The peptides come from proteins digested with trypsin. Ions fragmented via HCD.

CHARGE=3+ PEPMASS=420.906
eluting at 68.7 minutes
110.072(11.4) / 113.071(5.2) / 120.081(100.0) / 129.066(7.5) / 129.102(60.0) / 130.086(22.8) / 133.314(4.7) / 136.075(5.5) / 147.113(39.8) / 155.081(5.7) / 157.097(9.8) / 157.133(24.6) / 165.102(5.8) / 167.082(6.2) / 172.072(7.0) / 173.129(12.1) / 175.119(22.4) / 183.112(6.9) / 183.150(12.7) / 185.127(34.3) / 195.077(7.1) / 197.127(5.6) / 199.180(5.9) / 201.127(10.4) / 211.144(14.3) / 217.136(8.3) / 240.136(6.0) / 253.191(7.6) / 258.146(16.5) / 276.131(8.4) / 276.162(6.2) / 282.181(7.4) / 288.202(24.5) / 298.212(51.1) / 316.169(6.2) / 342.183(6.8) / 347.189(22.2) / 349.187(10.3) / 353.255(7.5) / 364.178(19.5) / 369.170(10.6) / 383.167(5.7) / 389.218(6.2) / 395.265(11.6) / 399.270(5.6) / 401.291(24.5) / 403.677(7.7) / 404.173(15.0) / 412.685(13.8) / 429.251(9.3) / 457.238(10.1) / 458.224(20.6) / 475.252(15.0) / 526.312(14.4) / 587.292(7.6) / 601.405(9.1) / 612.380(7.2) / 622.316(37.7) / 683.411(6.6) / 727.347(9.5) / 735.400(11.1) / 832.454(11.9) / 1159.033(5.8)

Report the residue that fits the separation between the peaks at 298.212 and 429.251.
The match is methionine (M): gap 131.039, residue mass 131.040.

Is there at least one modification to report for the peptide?
No modification to report.

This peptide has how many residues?
The peptide is 11 residues long.

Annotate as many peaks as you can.
120.08 F immonium | 129.10 y1-18 | 298.21 b3 | 147.11 y1 | 622.32 y5 | 185.13 b2 | 157.13 a2 | 130.09 y1-17 | 347.19 y3 | 458.22 y4-17 | 258.15 y2-18 | 475.25 y4 | 526.31 b5 | 211.14 int(PL) | 183.15 int(PL-28) | 832.45 y7 | 735.40 y6 | 457.24 y4-18 | 429.25 b4 | 276.13 int(FQ) | 342.18 int(LMP) | 316.17 int(ALM) | 389.22 int(LFQ)

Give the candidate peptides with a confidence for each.
IALMPLFQAEK, near certain, 99%